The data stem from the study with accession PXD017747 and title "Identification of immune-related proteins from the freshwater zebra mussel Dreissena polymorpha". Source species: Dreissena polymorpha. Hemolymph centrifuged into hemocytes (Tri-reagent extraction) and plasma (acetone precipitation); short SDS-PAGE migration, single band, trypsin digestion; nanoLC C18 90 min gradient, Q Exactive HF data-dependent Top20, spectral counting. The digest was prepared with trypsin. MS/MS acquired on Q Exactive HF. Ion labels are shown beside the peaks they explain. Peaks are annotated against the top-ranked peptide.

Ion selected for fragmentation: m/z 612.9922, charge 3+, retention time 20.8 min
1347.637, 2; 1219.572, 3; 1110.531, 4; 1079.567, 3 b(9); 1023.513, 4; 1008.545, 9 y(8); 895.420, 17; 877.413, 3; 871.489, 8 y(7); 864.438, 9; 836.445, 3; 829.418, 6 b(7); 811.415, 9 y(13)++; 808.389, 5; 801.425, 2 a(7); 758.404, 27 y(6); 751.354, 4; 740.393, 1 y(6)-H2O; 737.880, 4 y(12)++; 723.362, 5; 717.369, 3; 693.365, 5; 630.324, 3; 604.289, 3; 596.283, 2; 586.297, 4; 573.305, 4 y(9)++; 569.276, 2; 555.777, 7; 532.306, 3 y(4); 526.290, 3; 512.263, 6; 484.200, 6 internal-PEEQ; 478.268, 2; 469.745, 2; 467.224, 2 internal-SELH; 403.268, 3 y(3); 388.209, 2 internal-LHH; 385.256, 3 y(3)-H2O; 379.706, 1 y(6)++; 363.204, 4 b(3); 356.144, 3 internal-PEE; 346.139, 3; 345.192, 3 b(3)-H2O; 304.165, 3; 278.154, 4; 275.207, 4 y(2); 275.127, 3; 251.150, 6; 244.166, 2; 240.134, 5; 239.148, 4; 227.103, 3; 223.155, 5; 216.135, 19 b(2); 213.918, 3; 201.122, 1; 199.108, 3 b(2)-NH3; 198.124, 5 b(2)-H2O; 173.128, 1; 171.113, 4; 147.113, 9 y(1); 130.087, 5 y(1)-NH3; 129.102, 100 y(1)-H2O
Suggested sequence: SKFSELHHLPEEQKK, almost certain
Mods: none
Formula: C82H129N23O25
Calculated mass: 1835.9530 Da
Precursor error: +1.0 ppm
Intensity explained: 63%
Backbone bonds with an ion: 10 of 14
From protein: EF-hand domain-containing protein (DPMN_065613, A0A9D3YSH6)
Species: Dreissena polymorpha
Order taken from the database: S1-K2, S4-L6, P10-E11
Likely interfering peptide: ISKSDSQSLMK, 2+, precursor 612.32. Ions: 201.122 -> b(2); 278.154 -> y(2); 478.268 -> y(4); 693.365 -> y(6); 808.389 -> y(7); 895.420 -> y(8); 1023.513 -> y(9)